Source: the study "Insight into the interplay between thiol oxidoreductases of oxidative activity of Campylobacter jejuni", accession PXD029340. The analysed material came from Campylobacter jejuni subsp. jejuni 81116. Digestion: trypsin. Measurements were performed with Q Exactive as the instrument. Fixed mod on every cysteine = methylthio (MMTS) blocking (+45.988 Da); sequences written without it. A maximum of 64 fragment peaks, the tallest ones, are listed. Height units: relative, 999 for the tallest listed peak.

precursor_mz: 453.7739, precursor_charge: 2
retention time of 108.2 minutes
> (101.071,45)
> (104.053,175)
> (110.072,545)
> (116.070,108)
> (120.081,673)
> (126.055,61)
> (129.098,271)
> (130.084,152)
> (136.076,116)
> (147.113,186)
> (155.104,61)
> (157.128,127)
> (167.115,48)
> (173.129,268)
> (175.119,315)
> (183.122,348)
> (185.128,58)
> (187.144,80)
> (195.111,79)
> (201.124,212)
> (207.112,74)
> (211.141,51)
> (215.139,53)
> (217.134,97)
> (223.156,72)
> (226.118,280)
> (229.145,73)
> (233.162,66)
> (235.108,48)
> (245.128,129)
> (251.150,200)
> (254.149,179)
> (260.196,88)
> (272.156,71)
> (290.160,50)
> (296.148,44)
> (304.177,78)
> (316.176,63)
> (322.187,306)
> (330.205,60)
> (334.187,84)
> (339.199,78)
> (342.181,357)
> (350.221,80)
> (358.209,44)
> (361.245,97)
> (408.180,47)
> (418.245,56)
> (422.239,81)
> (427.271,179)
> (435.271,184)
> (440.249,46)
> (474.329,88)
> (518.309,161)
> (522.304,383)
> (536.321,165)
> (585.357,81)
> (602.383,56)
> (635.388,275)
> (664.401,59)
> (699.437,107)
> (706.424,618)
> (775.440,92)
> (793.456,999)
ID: ISALSFLR, probability 0.99
PTMs: none | Calculated monoisotopic mass: 905.5335 Da | Precursor mass error: -0.2 ppm | Cleavages seen: 6 of 7
Peak annotations: y7 at 793.456 | Imm-F at 120.081 | y6 at 706.424 | y4 at 522.304 | y1 at 175.119 | y5 at 635.388 | a2 at 173.129 | b2 at 201.124 | y3 at 435.271 | b3-H2O at 254.149 | y7-H2O at 775.440 | internal SF-CO at 207.112 | internal AL at 185.128 | y3-NH3 at 418.245 | internal SF at 235.108